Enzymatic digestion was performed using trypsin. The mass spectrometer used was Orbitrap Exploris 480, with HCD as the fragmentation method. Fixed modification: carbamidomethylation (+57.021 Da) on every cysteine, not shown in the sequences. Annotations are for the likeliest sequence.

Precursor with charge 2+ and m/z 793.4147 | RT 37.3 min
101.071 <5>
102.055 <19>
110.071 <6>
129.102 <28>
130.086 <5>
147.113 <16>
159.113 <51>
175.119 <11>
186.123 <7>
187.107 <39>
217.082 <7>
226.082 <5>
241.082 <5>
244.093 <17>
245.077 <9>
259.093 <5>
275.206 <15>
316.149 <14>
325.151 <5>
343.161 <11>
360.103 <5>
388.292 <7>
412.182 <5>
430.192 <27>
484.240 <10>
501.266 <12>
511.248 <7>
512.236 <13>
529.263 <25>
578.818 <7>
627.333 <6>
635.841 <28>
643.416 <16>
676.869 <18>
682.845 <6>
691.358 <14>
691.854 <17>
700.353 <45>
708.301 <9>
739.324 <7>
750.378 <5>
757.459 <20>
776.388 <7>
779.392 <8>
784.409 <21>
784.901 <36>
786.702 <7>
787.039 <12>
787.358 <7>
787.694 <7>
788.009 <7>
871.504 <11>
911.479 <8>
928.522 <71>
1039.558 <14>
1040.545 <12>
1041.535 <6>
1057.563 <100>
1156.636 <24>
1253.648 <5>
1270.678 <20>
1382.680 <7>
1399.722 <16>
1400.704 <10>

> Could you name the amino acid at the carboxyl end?
That is lysine (K).

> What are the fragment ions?
102.06 (imm. E), 129.10 (y(1)-H2O+), 130.09 (y(1)-NH3+), 147.11 (y(1)+), 159.11 (a(2)+), 187.11 (b(2)+), 226.08 (internal-EN-H2O), 244.09 (internal-EN), 275.21 (y(2)+), 316.15 (b(3)+), 325.15 (internal-VEN-H2O), 343.16 (internal-VEN), 388.29 (y(3)+), 412.18 (b(4)-H2O+), 430.19 (b(4)+), 501.27 (a(5)+), 511.25 (b(5)-H2O+), 512.24 (b(5)-NH3+), 529.26 (b(5)+), 578.82 (y(12)++), 627.33 (y(13)-NH3++), 635.84 (y(13)++), 643.42 (y(6)+), 691.36 (y(14)-H2O++), 691.85 (y(14)-NH3++), 700.35 (y(14)++), 757.46 (y(8)+), 784.41 (prec-H2O++), 784.90 (prec-NH3++), 871.50 (y(9)+), 928.52 (y(10)+), 1039.56 (y(11)-H2O+), 1040.55 (y(11)-NH3+), 1057.56 (y(11)+), 1156.64 (y(12)+), 1253.65 (y(13)-NH3+), 1270.68 (y(13)+), 1382.68 (y(14)-NH3+), 1399.72 (y(14)+)

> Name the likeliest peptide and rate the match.
SVENVEGNGGPGTIKK
Match confidence: almost certain, 99%
Could also be: none close

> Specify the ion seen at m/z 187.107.
At m/z 187.107: b(2)+, corresponding to the first 2 residues (SV), charge 1+.

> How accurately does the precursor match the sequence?
That is an error of +2.6 ppm, since the calculated m/z is 793.4127.